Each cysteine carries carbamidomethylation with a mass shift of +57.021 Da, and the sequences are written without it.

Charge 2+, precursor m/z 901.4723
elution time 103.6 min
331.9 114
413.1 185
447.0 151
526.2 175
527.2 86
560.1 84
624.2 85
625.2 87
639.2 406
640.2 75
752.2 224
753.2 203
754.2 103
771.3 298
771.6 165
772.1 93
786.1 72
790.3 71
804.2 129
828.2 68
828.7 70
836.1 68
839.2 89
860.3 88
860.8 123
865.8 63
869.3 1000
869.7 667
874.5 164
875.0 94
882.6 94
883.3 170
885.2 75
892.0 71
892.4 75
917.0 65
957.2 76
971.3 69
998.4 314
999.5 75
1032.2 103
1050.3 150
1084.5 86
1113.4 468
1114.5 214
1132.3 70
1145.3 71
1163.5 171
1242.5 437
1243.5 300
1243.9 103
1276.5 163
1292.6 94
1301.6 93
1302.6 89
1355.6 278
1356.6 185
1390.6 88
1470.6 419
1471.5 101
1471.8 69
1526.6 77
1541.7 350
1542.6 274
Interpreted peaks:
413.1,y3
526.2,y4
639.2,y5
752.2,y6
998.4,y8
1113.4,y9
1242.5,y10
1355.6,y11
1470.6,y12
1541.7,y13
771.3,y13^2+
331.9,b3
447.0,b4
560.1,b5
804.2,b7
1050.3,b9
1163.5,b10
1276.5,b11
1526.6,b13
786.1,b7-H2O
885.2,b8-H2O
1145.3,b10-H2O
892.4,precursor-H2O^2+
640.2,y5 iso1
999.5,y8 iso1
1114.5,y9 iso1
1243.5,y10 iso1
1356.6,y11 iso1
1471.5,y12 iso1
1542.6,y13 iso1
Plausible peptides:
- M(+15.99)IADLEDVFILLHEK, probability 0.99
Mods: oxidation on M1 | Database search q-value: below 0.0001 | Measured neutral mass: 1800.930 Da | Stretches of unproven order: M1-I2, V8-F9, E14-K15

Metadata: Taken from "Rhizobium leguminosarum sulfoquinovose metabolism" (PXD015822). Biological source: Rhizobium cf. leguminosarum. Experimental condition: material: whole cell lysate; treatment: sulfoquinovose. The peptides come from proteins digested with trypsin. MS2 spectra: CID, acquired on LTQ Orbitrap Elite. The fragment scans are low resolution (about ±0.5 m/z).